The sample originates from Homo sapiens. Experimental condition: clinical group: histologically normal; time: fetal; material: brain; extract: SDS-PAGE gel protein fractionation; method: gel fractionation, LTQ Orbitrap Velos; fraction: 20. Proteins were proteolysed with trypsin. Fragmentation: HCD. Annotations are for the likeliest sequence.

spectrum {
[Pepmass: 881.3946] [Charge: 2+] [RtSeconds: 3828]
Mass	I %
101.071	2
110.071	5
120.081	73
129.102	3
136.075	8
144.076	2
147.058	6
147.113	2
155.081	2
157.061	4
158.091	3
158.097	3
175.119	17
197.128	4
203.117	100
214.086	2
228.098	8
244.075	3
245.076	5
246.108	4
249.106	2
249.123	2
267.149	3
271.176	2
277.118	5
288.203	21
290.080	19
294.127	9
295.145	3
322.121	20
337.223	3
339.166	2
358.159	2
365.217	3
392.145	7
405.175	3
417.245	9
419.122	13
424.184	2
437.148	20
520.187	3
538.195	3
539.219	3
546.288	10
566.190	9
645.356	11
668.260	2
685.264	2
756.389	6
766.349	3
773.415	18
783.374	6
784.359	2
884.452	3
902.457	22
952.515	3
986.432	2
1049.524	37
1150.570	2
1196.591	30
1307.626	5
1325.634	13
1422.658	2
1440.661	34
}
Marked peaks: {"y1 +R": 175.119, "y2 +I": 288.203, "y3 +E": 417.245, "y4 +E": 546.288, "y5 +V": 645.356, "y6 +Q": 773.415, "y7 +E": 902.457, "y8 +F": 1049.524, "y9 +F": 1196.591, "y10 +E": 1325.634, "y11 +D": 1440.661, "b2 +[+43.0058]-FM": 322.121, "b3 +D": 437.148, "b4 +E": 566.190, "y1-NH3": 158.091, "y2-NH3": 271.176, "y6-NH3": 756.389, "y7-H2O": 884.452, "y10-H2O": 1307.626, "y11-H2O": 1422.658, "a2": 294.127, "a4": 538.195, "internal-DE": 245.076, "internal-EF-CO": 249.123, "internal-FF-CO": 267.149, "internal-EF": 277.118, "internal-FF": 295.145, "internal-VEE": 358.159, "internal-DEF": 392.145, "internal-FEQ": 405.175, "internal-EFF": 424.184, "imm. Q": 101.071, "imm. F": 120.081}
Plausible peptides:
- [+43.0058]-FMDEFFEQVEEIR, 99%
Mods: carbamylation on the N-terminus | Calculated mass: 1760.7716 Da | Precursor mass error: +1.7 ppm | Explained intensity: 65% | Measured neutral mass: 1760.775 Da